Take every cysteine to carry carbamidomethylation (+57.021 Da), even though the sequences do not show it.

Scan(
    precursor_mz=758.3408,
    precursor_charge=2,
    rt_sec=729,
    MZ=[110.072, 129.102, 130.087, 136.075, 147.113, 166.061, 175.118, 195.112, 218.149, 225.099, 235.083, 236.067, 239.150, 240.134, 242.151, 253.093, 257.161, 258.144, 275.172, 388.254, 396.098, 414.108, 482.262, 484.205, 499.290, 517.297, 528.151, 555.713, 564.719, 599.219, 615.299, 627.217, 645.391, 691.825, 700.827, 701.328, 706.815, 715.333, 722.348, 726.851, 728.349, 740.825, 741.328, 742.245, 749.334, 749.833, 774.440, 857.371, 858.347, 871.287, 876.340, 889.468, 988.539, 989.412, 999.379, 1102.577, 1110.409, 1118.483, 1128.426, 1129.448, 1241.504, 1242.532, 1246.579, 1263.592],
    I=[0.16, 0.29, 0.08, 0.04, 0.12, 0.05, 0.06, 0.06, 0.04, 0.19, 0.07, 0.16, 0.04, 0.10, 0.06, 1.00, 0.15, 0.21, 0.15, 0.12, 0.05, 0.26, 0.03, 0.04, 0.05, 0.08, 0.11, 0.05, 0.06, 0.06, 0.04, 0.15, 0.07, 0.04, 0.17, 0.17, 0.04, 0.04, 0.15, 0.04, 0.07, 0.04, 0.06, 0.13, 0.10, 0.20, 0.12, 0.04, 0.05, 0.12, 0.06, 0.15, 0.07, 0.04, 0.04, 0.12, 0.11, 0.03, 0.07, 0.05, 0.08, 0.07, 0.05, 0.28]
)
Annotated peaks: {"b(2)": 253.093, "y(1)-H2O": 129.102, "y(10)": 1263.592, "y(2)-NH3": 258.144, "p-NH3++": 749.833, "a(2)": 225.099, "y(11)++ isotope": 701.328, "y(11)++": 700.827, "imm(H)": 110.072, "y(7)": 889.468, "y(2)": 275.172, "b(5)": 627.217, "y(2)-H2O": 257.161, "b(6)": 742.245, "y(6)": 774.440, "b(7)": 871.287, "y(3)": 388.254, "y(1)": 147.113, "b(4)": 528.151, "b(9)-H2O": 1110.409, "p-H2O++": 749.334, "y(1)-NH3": 130.087, "y(4)": 517.297, "b(10)": 1241.504, "b(2)-H2O": 235.083, "b(9)": 1128.426, "y(8)": 988.539, "y(5)": 645.391, "internal IQ": 242.151, "b(9)++": 564.719, "y(10)-NH3": 1246.579, "b(9)-H2O++": 555.713, "y(4)-H2O": 499.290, "b(8)": 999.379, "y(11)-H2O++": 691.825}
Possible peptides:
1. DHCN(deam)VDEKEIQK (secure, 99%)
PTMs: deamidation on N4; Theoretical neutral mass: 1514.6671 Da; Cleavages seen: 10 of 11; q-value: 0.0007; Protein: Beta-defensin 129 (DEFB129, Q9H1M3); Neutral mass: 1514.667 Da; Residues the ladder does not order: C3-N4

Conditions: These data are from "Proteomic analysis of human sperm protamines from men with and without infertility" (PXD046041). The biological material was derived from Homo sapiens. The sample: material: sperm; extract: acid-extracted protamines, gel bands of protamine 1 and 2. The digest was prepared with trypsin. MS/MS acquired on Orbitrap Fusion Lumos.